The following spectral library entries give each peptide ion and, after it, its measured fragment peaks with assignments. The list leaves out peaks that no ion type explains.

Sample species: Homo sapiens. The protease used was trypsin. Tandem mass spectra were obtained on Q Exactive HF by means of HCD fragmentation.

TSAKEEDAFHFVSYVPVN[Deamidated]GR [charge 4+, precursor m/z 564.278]
158.092,8% y1-NH3+
175.119,43% y1+
232.141,75% y2+
272.147,36% y5++
329.182,17% int AKE
347.167,68% y3+
446.236,35% y4+
543.289,100% y5+
558.750,53% b10++
632.284,28% b11++
681.824,12% b12++
716.330,46% b13-H2O++
725.339,14% b13++
725.836,17% b13++ isotope
979.434,24% b9+
Chance of being right: 0.99